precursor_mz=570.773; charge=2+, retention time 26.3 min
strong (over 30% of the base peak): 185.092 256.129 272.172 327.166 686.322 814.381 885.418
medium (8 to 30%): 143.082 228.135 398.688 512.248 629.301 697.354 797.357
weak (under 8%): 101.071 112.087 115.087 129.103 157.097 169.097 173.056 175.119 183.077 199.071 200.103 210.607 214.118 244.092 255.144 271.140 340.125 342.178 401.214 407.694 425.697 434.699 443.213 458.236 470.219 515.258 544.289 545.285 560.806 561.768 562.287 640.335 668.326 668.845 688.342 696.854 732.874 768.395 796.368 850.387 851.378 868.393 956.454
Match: (ac)-AAAAQGGGGGEPR, 99%
Modifications: acetylation on the N-terminus
Formula: C45H73N17O18
Theoretical neutral mass: 1139.5319 Da
Intensity explained: 90%
Precursor neutral mass: 1139.531 Da
Order taken from the database: A1-A2
Peak annotations:
175.119	y(1)
272.172	y(2)
401.214	y(3)
458.236	y(4)
515.258	y(5)
629.301	y(7)
686.322	y(8)
814.381	y(9)
407.694	y(9)++
885.418	y(10)
443.213	y(10)++
956.454	y(11)
185.092	b(2)
256.129	b(3)
327.166	b(4)
512.248	b(6)
255.144	y(2)-NH3
796.368	y(9)-H2O
797.357	y(9)-NH3
398.688	y(9)-H2O++
868.393	y(10)-NH3
434.699	y(10)-NH3++
470.219	y(11)-NH3++
157.097	a(2)
228.135	a(3)
561.768	p-H2O++
115.087	AA-CO internal
143.082	AA internal
200.103	AQ internal
214.118	AAA internal
244.092	GGE internal
271.140	AAQ internal
342.178	AAAQ internal
101.071	immonium Q
112.087	immonium R-NH3

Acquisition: The specimen is from Homo sapiens. MS2 fragmentation method: HCD.